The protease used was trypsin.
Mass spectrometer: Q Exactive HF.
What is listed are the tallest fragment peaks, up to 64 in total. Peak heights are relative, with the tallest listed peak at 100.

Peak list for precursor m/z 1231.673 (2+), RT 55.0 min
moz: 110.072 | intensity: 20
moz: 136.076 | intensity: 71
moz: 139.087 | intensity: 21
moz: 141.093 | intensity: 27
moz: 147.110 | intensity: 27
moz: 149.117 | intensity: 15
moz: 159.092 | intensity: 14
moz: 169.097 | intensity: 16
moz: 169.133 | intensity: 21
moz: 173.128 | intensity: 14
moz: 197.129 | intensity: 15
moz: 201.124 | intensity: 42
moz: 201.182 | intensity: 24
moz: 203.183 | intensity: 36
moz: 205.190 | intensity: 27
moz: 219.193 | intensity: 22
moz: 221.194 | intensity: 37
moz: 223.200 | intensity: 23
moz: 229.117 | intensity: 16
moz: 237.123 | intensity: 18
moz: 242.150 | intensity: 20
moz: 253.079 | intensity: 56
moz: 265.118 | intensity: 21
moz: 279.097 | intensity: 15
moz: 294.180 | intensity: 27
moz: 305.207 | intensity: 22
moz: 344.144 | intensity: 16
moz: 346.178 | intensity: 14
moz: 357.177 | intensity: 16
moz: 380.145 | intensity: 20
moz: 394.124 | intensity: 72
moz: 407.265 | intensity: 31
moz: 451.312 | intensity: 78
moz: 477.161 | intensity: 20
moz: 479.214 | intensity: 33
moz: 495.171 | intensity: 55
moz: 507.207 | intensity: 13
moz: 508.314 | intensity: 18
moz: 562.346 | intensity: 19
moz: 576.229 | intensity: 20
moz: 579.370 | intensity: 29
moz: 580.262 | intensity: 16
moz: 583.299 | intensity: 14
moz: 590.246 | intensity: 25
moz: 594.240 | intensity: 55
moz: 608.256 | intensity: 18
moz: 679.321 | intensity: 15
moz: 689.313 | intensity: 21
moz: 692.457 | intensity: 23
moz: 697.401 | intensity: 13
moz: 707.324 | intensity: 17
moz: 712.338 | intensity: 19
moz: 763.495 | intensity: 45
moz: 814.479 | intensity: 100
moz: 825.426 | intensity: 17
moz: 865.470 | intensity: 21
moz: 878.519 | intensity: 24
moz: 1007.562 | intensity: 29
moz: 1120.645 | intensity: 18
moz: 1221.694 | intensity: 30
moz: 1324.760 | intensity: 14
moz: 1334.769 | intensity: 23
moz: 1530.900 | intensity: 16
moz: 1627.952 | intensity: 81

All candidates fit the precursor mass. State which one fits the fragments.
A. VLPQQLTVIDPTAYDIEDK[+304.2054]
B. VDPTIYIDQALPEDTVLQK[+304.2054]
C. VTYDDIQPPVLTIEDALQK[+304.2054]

C fits best. The counts of b and y ions that match are 1 for A, 3 for B and 16 for C.

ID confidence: 99%
Annotated peaks: 451.31 -> y1, 579.37 -> y2, 692.46 -> y3, 763.50 -> y4, 878.52 -> y5, 1007.56 -> y6, 1120.65 -> y7, 1221.69 -> y8, 1334.77 -> y9, 1530.90 -> y11, 1627.95 -> y12, 814.48 -> y12 2+, 201.12 -> b2, 479.21 -> b4, 594.24 -> b5, 707.32 -> b6, 562.35 -> y2-NH3, 346.18 -> b3-H2O, 576.23 -> b5-H2O, 689.31 -> b6-H2O, 173.13 -> a2, 169.13 -> internal-PV-CO, 197.13 -> internal-PV, 229.12 -> internal-DI, 237.12 -> internal-TY-CO, 242.15 -> internal-IQ, 265.12 -> internal-TY, 279.10 -> internal-YD, 294.18 -> internal-PPV, 344.14 -> internal-DDI, 357.18 -> internal-DIQ, 380.15 -> internal-TYD, 394.12 -> internal-YDD, 407.27 -> internal-PPVL, 495.17 -> internal-TYDD, 507.21 -> internal-YDDI, 508.31 -> internal-PPVLT, 136.08 -> immonium Y